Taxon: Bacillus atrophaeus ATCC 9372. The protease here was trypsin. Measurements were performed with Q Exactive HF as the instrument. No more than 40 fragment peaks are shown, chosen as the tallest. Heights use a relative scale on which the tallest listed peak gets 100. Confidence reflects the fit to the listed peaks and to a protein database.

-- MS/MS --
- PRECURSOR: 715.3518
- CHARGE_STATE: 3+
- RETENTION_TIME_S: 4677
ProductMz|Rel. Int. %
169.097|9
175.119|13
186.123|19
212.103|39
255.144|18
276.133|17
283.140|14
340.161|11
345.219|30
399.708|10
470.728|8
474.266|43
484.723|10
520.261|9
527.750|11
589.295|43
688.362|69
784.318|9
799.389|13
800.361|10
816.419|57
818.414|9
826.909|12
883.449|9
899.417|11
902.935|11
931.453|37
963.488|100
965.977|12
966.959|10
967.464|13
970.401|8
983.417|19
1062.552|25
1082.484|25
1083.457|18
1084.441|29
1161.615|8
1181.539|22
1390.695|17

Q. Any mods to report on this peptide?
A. No modification to report.

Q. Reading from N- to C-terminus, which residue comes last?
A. The residue is arginine (R).

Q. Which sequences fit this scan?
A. GGPAGGDGGKGGDVVFQVDEGLR
Match confidence: 99%

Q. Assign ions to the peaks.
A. 169.10 int PA, 175.12 y(1), 186.12 int GK, 212.10 b(3), 255.14 a(4), 276.13 int FQ, 283.14 b(4), 340.16 b(5), 399.71 y(7)-H2O++, 474.27 y(4), 589.30 y(5), 688.36 y(6), 799.39 y(7)-NH3, 816.42 y(7), 902.94 y(18)++, 931.45 y(19)++, 963.49 y(8), 983.42 b(13), 1062.55 y(9), 1082.48 b(14), 1161.62 y(10), 1390.70 y(13)

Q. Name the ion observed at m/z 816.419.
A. m/z 816.419 = y(7); the last 7 residues (QVDEGLR), charge 1+.